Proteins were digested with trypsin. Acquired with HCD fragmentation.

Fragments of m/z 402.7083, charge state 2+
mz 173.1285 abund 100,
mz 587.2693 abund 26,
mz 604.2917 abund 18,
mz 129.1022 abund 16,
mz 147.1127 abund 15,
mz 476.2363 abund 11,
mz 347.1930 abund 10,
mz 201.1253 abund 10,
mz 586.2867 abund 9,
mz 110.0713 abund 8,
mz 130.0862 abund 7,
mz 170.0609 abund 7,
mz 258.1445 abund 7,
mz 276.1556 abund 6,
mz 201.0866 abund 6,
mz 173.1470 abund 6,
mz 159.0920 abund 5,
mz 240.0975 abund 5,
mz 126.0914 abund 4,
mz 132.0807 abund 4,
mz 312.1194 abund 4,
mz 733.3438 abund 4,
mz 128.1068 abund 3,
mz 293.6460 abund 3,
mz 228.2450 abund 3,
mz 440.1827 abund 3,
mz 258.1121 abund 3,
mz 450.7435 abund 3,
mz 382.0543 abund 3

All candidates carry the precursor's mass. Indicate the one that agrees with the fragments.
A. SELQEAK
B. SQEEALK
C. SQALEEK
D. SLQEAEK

SLQEAEK, option D.

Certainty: fairly high, 90%
Alternative assignments: LSQEAEK (very low, 5%)
Ion assignments (best match): y1-H2O at 129.1022, y1-NH3 at 130.0862, y1 at 147.1127, a2 at 173.1285, internal EA at 201.0866, b2 at 201.1253, y2-H2O at 258.1445, y2 at 276.1556, y5-H2O^2 at 293.6460, y3 at 347.1930, y4 at 476.2363, y5-H2O at 586.2867, y5-NH3 at 587.2693, y5 at 604.2917